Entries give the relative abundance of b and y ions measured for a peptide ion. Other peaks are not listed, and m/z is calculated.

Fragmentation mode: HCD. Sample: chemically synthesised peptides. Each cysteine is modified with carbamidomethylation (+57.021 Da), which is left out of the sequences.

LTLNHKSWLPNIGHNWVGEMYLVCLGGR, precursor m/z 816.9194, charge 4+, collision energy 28
1353.6654 (rel. int. 8) (y12)
1302.6626 (rel. int. 4) (b22^2)
1254.5969 (rel. int. 13) (y11)
1246.1206 (rel. int. 23) (b21^2)
1164.5890 (rel. int. 35) (b20^2)
1099.0687 (rel. int. 39) (b19^2)
1093.6152 (rel. int. 15) (b9)
1086.5275 (rel. int. 9) (y19^2)
1068.5328 (rel. int. 10) (y9)
1034.5474 (rel. int. 8) (b18^2)
1017.5129 (rel. int. 7) (y26^3)
1006.0367 (rel. int. 17) (b17^2)
980.9797 (rel. int. 3) (y17^2)
980.5312 (rel. int. 7) (b8)
956.5024 (rel. int. 9) (b16^2)
937.4924 (rel. int. 30) (y8)
895.9269 (rel. int. 3) (y15^2)
863.4628 (rel. int. 9) (b15^2)
806.4413 (rel. int. 6) (b14^2)
776.7284 (rel. int. 4) (b20^3)
774.4291 (rel. int. 52) (y7)
733.0482 (rel. int. 20) (b19^3)
707.4199 (rel. int. 6) (b6)
690.0341 (rel. int. 5) (b18^3)
661.3450 (rel. int. 100) (y6)
638.0041 (rel. int. 3) (b16^3)
579.3250 (rel. int. 4) (b5)
575.9777 (rel. int. 8) (b15^3)
562.2766 (rel. int. 96) (y5)
547.3113 (rel. int. 11) (b9^2)
402.2459 (rel. int. 21) (y4)
387.7182 (rel. int. 3) (y7^2)
331.1761 (rel. int. 9) (y6^2)
289.1619 (rel. int. 31) (y3)
281.6419 (rel. int. 10) (y5^2)
232.1404 (rel. int. 5) (y2)
215.1390 (rel. int. 9) (b2)
175.1190 (rel. int. 10) (y1)

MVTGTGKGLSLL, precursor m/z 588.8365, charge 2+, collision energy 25
1045.5710 (rel. int. 16) (b11)
946.5568 (rel. int. 100) (y10)
932.4870 (rel. int. 25) (b10)
845.5091 (rel. int. 27) (y9)
788.4876 (rel. int. 8) (y8)
687.4399 (rel. int. 11) (y7)
490.2330 (rel. int. 3) (b5)
473.7820 (rel. int. 5) (y10^2)
466.7471 (rel. int. 7) (b10^2)
389.1853 (rel. int. 3) (b4)
332.1638 (rel. int. 11) (b3)
245.1860 (rel. int. 10) (y2)
231.1162 (rel. int. 51) (b2)
132.1019 (rel. int. 21) (y1)

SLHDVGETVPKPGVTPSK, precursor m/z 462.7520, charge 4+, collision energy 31
938.4578 (rel. int. 2) (b9)
910.5356 (rel. int. 12) (y9)
839.3893 (rel. int. 17) (b8)
813.4828 (rel. int. 2) (y8)
738.3417 (rel. int. 16) (b7)
685.3879 (rel. int. 100) (y7)
648.8615 (rel. int. 2) (y13^2)
620.3508 (rel. int. 2) (y12^2)
609.2991 (rel. int. 18) (b6)
588.3351 (rel. int. 6) (y6)
555.8295 (rel. int. 10) (y11^2)
552.2776 (rel. int. 14) (b5)
505.3057 (rel. int. 9) (y10^2)
455.7715 (rel. int. 72) (y9^2)
453.2092 (rel. int. 22) (b4)
432.2453 (rel. int. 10) (y4)
420.1983 (rel. int. 7) (b8^2)
407.2451 (rel. int. 8) (y8^2)
369.6745 (rel. int. 4) (b7^2)
343.1976 (rel. int. 12) (y7^2)
338.1823 (rel. int. 7) (b3)
331.1976 (rel. int. 24) (y3)
304.1834 (rel. int. 5) (y9^3)
234.1448 (rel. int. 4) (y2)
201.1234 (rel. int. 15) (b2)
166.1024 (rel. int. 1) (y3^2)
147.1128 (rel. int. 9) (y1)